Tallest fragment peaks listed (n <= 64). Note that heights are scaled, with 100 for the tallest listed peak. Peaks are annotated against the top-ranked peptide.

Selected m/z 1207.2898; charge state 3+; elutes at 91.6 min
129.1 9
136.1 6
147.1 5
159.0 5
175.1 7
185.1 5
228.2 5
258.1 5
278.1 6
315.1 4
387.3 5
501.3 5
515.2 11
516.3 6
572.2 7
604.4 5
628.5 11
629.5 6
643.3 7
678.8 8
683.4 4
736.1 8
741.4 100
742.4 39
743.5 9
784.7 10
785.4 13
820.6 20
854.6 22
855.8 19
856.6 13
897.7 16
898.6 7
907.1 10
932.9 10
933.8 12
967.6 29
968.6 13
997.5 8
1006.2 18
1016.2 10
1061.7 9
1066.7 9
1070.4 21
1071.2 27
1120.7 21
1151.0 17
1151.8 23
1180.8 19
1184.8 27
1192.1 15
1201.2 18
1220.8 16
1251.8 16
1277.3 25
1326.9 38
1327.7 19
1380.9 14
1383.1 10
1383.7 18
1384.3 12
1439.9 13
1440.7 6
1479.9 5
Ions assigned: 175.1 [y1 +R]; 387.3 [y3 +VL]; 854.6 [y7]; 967.6 [y8 +L]; 1066.7 [y9 +V]; 1180.8 [y10 +N]; 1251.8 [y11 +A]; 1380.9 [y12 +E]; 1479.9 [y13 +V]; 515.2 [b4]; 258.1 [b4(2+)]; 678.8 [b12(2+)]; 820.6 [b15(2+) +IVA]; 628.5 [b18(3+) +ATA]; 1006.2 [b19(2+) +Q]; 1070.4 [b20(2+) +E]; 1184.8 [b22(2+) +VE]; 1277.3 [b24(2+) +AN]; 1326.9 [b25(2+) +V]; 1383.7 [b26(2+) +L]; 1061.7 [b20-H2O(2+)]; 741.4 [b6 or y6]; 897.7 [b17-H2O(2+) or b7]; 1439.9 [y27(2+) or b27(2+)]; 1201.2 [p-H2O(3+)]; 968.6 [y8+i]
Leading candidate: MVFHPEREGGSEIVAATAQEVEANVLIPQEVLR at M+1 (0.45) / MVFHPEREGGSEIVAATAQ[Deamidated]EVEANVLIPQEVLR (0.25)
Measured neutral mass: 3618.848 Da (M+1 peak)

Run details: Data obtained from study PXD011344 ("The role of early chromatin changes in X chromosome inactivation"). The sample was sourced from Mus musculus. Digestion protease: trypsin. Acquired on Orbitrap Fusion with HCD. Fragment masses are of low resolution, good to about 0.5 m/z.